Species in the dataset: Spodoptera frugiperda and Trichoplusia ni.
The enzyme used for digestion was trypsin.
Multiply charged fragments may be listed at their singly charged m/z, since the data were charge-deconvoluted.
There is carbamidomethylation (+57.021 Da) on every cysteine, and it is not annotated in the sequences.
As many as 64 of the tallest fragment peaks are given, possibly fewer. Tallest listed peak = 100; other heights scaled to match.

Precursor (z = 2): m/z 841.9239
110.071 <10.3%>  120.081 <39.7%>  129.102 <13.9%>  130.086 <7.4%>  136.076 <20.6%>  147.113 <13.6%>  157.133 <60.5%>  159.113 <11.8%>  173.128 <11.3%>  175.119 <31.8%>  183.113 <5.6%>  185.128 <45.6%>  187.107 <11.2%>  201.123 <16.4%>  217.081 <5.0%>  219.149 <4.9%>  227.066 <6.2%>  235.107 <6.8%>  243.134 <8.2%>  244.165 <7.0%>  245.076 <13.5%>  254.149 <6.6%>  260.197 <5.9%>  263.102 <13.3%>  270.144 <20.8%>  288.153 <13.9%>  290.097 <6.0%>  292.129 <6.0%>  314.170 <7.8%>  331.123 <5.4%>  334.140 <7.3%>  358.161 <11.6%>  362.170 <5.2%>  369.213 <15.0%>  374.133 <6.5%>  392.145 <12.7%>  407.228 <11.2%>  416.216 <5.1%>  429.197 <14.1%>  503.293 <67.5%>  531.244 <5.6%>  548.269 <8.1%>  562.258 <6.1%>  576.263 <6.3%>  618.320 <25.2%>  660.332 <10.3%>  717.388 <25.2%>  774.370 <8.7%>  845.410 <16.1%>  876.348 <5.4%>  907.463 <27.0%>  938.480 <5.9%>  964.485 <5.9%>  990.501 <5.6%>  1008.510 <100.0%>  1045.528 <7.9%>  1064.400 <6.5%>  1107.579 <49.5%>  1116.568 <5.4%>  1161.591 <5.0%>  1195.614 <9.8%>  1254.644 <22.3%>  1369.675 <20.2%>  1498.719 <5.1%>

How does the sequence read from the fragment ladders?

The precursor has m/z 841.9239 and charge 2+, which gives a neutral mass of 1681.833 Da.

y-ion ladder, read starting at the C-terminus, from H2O plus a proton (19.018):
y1 175.119: +156.101 = R
y? 503.293: +328.174 = a gap of unknown composition
y? 618.320: +115.027 = D
y? 717.388: +99.068 = V
y? 907.463: +190.075 = W(+3.99)
y? 1008.510: +101.047 = T
y? 1107.579: +99.069 = V
y? 1254.644: +147.065 = F
y? 1369.675: +115.031 = D
y? 1498.719: +129.044 = E
Step from the final y ion to the whole peptide (MH+): 184.12 = perhaps A + L/I (order unknown)

b series from the N-terminal end, starting value H+ (1.007):
b2 185.128: +184.121 = perhaps A + L/I (order unknown)
b3 314.170: +129.042 = E
b4 429.197: +115.027 = D
b5 576.263: +147.066 = F

Sequence with mass gaps: [gap 184.121]EDFVTW(kyn)VD[gap 328.174]R.

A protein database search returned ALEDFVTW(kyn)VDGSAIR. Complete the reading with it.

- AL: calculated 184.121, observed 184.121
- GSAI: calculated 328.175, observed 328.174
Calculated mass 1681.831 Da; observed 1681.833 Da.

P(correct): 0.90
What each peak is: y1+ at 175.12 | y5+ at 503.29 | y6+ at 618.32 | y7+ at 717.39 | y8+ at 907.46 | y9+ at 1008.51 | y10+ at 1107.58 | y11+ at 1254.64 | y12+ at 1369.68 | y13+ at 1498.72 | b2+ at 185.13 | b3+ at 314.17 | b4+ at 429.20 | b5+ at 576.26 | y9-H2O+ at 990.50 | a2+ at 157.13 | a5+ at 548.27 | int. VT-CO at 173.13 | int. VT-H2O at 183.11 | int. VT at 201.12 | int. ED-CO at 217.08 | int. ED-H2O at 227.07 | int. DF-CO at 235.11 | int. LE at 243.13 | int. ED at 245.08 | int. DF at 263.10 | int. TW(kyn) at 292.13 | int. DGSA at 331.12 | int. LED at 358.16 | int. DFV at 362.17 | int. EDF-H2O at 374.13 | int. EDF at 392.15 | imm F at 120.08